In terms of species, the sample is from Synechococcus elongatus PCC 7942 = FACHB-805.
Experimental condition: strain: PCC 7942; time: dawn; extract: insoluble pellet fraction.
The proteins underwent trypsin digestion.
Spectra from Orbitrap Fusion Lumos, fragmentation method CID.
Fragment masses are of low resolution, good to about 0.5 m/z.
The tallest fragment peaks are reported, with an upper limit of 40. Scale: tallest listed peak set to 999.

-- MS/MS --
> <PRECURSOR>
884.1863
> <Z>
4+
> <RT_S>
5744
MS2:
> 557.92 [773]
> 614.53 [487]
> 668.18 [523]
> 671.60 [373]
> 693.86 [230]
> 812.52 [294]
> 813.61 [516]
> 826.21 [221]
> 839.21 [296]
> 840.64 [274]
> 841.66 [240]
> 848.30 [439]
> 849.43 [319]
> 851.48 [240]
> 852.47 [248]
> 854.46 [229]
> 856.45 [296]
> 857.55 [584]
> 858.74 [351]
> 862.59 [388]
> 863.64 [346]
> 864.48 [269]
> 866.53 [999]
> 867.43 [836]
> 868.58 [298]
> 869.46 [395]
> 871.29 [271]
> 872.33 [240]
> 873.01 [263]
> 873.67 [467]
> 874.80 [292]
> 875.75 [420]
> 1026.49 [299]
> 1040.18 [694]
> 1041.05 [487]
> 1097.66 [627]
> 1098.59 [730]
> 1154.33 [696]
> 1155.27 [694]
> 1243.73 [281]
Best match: (tmt)-QIAESVQEILDPQGVAVVM(ox)EATHM(ox)C(cam)MVMR
Confidence: unlikely
Alternative assignments: (tmt)-QIAESVQEILDPQGVAVVM(ox)EATHMC(cam)M(ox)VMR (unlikely); (tmt)-QIAESVQEILDPQGVAVVM(ox)EATHMC(cam)MVM(ox)R (unlikely); (tmt)-QIAESVQEILDPQGVAVVMEATHM(ox)C(cam)M(ox)VMR (unlikely)
Neutral mass: 3532.716 Da
Interpreted peaks for the leading candidate: 693.86 y18^3, 826.21 y6-17, 857.55 b6, 858.74 b6 iso1, 869.46 b14^2, 1040.18 y18^2, 1097.66 y19^2, 1154.33 y20^2